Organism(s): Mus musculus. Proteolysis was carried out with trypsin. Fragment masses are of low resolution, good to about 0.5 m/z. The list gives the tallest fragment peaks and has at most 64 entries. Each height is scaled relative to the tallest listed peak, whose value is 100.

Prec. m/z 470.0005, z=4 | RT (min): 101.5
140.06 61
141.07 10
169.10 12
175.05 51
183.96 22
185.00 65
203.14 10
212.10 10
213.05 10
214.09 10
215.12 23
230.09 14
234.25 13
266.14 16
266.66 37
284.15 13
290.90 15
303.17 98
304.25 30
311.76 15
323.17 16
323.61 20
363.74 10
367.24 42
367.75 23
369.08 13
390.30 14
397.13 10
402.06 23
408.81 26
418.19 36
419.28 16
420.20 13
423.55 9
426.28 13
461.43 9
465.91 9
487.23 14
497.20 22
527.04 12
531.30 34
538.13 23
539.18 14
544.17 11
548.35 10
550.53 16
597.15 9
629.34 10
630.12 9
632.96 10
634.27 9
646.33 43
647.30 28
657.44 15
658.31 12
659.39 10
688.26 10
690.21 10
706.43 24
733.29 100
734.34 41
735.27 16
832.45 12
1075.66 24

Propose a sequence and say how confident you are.
QTQGM(+15.99)IKELVSDLDKR
Confidence: confident

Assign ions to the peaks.
733.29,y6
303.17,y2
175.05,y1
646.33,y5
367.24,y6++
734.34,y6 13C
266.66,y4++
418.19,y3
531.30,y4
323.61,y5++
230.09,b2
832.45,y7
544.17,b5-H2O
212.10,b2-H2O
397.13,b4-H2O

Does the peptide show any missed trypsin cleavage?
Total missed: 2 (after K7 and K15).

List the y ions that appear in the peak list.
y1, y2, y3, y4, y5, y6 and y7.

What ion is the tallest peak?
At m/z 733.29: y6, corresponding to the last 6 residues (SDLDKR), charge 1+.

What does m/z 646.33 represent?
Peak m/z 646.33 -> y5: the last 5 residues (DLDKR), charge 1+.